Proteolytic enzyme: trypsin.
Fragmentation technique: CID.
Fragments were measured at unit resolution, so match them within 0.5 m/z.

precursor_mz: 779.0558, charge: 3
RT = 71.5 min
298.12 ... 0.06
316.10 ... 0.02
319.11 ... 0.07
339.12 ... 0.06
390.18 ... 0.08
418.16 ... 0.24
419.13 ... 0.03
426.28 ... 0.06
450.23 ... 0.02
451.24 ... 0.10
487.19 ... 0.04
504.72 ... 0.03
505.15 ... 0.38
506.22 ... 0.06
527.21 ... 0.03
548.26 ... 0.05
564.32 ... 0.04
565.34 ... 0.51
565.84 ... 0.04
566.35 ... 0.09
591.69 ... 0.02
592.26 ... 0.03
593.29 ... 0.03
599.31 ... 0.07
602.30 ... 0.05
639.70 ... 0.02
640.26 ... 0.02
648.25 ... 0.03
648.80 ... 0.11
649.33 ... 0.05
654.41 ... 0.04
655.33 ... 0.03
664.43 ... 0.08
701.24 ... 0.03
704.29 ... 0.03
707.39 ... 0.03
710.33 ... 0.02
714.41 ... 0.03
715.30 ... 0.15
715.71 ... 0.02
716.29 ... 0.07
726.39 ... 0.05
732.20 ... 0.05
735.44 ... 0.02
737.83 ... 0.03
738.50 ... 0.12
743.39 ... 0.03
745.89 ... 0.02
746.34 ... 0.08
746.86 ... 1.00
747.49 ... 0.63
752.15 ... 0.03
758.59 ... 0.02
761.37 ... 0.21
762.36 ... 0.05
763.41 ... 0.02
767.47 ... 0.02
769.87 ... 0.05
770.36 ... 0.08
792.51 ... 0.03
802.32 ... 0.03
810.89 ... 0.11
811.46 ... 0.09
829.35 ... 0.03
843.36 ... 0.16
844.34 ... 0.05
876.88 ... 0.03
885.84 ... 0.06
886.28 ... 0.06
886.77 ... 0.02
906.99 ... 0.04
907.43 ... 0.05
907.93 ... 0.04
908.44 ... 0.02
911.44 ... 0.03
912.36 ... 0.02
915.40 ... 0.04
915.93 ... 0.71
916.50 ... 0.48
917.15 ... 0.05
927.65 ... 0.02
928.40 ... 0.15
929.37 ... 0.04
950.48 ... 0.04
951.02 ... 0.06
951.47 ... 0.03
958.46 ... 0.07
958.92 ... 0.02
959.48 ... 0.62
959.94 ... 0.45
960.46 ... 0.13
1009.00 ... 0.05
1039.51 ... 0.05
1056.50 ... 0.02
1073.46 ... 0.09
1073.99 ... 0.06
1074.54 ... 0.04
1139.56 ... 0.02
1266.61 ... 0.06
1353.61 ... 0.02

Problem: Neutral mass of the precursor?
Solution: Take the m/z, subtract 1.00728, multiply what remains by 3, and you get 2334.146 Da.

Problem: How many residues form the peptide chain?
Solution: 17 amino acid residues.

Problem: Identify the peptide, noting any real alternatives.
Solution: [Acetyl]-M[Oxidation]EVSPLQPVNENM[Oxidation]QVNK[TMTpro] 99%

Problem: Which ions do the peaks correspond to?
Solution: b2 = 319.11; a3 = 390.18; b3 = 418.16; b3 isotope = 419.13; y1 = 451.24; b4-H2O = 487.19; b4 = 505.15; b4 isotope = 506.22; y2-NH3 = 548.26; y2 = 565.34; b5 = 602.30; y8++ = 648.80; y3 = 664.43; b6 = 715.30; y10++ = 746.86; y4 = 792.51; y11++ = 810.89; b7 = 843.36; b7 isotope = 844.34; y13++ = 915.93; y14++ = 959.48; y15++ = 1009.00; b9 = 1039.51; y16++ = 1073.46

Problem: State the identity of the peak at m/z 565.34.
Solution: The signal at m/z 565.34 corresponds to y2, namely the last 2 residues (NK), charge 1+.

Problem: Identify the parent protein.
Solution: DNA topoisomerase 2-alpha (TOP2A, P11388), residues 1 to 17.

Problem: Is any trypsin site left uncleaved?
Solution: None were missed.

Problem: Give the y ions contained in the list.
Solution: y1, y2, y3, y4, y8, y10, y11, y13, y14, y15 and y16.